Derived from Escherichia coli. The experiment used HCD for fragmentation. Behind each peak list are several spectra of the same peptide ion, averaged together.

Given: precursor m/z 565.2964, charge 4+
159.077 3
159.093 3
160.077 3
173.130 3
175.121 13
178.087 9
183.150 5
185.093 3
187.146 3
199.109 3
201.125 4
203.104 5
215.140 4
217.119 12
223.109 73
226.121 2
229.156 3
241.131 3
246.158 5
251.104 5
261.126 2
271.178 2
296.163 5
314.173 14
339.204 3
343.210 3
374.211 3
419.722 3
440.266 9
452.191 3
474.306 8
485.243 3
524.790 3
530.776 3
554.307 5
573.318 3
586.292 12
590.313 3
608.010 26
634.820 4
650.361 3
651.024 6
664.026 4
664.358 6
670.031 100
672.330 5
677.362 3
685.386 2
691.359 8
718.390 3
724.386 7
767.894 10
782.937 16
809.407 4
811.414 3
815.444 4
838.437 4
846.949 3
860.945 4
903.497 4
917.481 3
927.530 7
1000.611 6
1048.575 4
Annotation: 175.121 y1, 223.109 a2, 226.121 int PQ, 251.104 b2, 271.178 y2-NH3, 339.204 int PQL, 474.306 y4, 608.010 y16+++, 651.024 y17+++, 670.031 y18+++, 685.386 y6-NH3, 724.386 y19+++, 782.937 y14++, 927.530 y8
Best match: SYGETRPGNNVRPQLDSVIR
Estimated probability: 90%
Formula: C95H156N32O32
Calculated mass: 2257.1563 Da
Share of listed intensity explained: 54%
Backbone bonds with an ion: 8 of 19
Residues whose order the peaks leave open: T5-R6, P7-R12, P13-D16, S17-I19